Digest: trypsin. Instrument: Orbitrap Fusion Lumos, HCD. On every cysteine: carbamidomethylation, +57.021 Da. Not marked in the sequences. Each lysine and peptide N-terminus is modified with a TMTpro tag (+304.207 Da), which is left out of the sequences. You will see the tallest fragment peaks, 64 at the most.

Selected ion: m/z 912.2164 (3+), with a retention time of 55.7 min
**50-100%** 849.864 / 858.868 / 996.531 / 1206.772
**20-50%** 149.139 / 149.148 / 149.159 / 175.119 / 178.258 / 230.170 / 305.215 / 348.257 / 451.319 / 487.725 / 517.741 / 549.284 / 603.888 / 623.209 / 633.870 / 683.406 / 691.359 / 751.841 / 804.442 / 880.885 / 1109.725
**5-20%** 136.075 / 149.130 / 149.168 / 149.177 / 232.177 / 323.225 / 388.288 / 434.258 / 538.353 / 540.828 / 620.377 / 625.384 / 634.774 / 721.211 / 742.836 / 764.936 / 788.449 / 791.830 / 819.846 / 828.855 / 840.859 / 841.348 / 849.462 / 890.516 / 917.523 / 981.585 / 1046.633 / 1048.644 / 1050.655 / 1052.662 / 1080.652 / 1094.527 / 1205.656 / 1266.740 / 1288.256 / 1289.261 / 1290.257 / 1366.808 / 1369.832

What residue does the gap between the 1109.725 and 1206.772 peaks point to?
Between the peaks lies a gap of 97.047, matching proline (P), for which the residue mass is 97.053.

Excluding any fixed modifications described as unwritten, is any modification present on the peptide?
None to report.

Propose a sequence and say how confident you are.
1. EDKVWVYPPEKK, 99%

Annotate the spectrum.
1206.77 -> y5; 633.87 -> b5++; 683.41 -> b6++; 603.89 -> y5++; 451.32 -> y1; 305.22 -> intact tag; 549.28 -> b2; 1109.73 -> y4; 1080.65 -> b4; 136.08 -> immonium Y; 434.26 -> b1; 981.59 -> b3; 1266.74 -> b5; 764.94 -> b7++; 540.83 -> b4++; 1052.66 -> a4; 1369.83 -> y6

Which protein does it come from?
Hemopexin (Hpx, Q91X72), residues 112 to 123; it is shared, with other genes numbering 1.

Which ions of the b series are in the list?
b1, b2, b3, b4, b5, b6 and b7.